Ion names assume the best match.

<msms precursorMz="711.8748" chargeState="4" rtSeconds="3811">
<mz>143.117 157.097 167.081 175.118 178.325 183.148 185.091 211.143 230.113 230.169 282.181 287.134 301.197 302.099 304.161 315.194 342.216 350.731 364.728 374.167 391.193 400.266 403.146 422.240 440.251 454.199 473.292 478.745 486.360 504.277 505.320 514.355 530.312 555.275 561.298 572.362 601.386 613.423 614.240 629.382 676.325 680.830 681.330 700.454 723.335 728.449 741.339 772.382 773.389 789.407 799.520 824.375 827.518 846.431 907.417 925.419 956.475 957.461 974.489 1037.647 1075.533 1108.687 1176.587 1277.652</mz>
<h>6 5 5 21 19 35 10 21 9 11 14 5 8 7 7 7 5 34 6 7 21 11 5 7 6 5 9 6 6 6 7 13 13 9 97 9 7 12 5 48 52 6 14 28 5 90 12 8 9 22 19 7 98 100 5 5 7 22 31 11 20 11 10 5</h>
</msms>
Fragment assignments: 175.118 (y1), 304.161 (y2), 391.193 (y3), 504.277 (y4), 561.298 (y5), 676.325 (y6), 789.407 (y7), 846.431 (y8), 974.489 (y9), 1075.533 (y10), 1176.587 (y11), 572.362 (b3), 629.382 (b4), 315.194 (b4(2+)), 728.449 (b5), 364.728 (b5(2+)), 827.518 (b6), 1037.647 (b8), 1108.687 (b9), 287.134 (y2-17), 374.167 (y3-17), 772.382 (y7-17), 956.475 (y9-18), 957.461 (y9-17), 478.745 (y9-18(2+)), 601.386 (a4), 700.454 (a5), 799.520 (a6), 157.097 (internal GV), 183.148 (internal PL-28), 211.143 (internal PL), 230.113 (internal TQ), 282.181 (internal PLA), 302.099 (internal DGE), 403.146 (internal TDGE), 440.251 (internal PLAGT), 473.292 (internal DK(tmt)), 514.355 (internal K(tmt)GV), 530.312 (internal DK(tmt)G), 555.275 (internal PLAGTD), 613.423 (internal K(tmt)GVV), 230.169 (whole tag)
Leading candidate: VDK(tmt)GVVPLAGTDGETTTQGLDGLSER - 99%
Modified residues: a TMT 6/10/11-plex tag on K3; Molecular formula: C117[13C]4H203N32[15N]O45; Theoretical neutral mass: 2843.4715 Da; Matched intensity: 83%; Backbone bonds with an ion: 17 of 25; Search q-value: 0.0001; Source protein: Fructose-bisphosphate aldolase C (ALDOC, P09972); Position in protein: 109-134; Species: Homo sapiens; Precursor neutral mass: 2843.470 Da; Order not shown by the fragments: V1-K3, P7-L8, G10-T15

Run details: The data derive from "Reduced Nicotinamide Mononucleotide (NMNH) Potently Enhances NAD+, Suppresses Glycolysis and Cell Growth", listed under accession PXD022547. The sample analysed here came from Homo sapiens. Recorded for this sample: material: cultured cells. Digestion was done with trypsin. The instrument in this experiment was Orbitrap Fusion Lumos; ions were fragmented by HCD.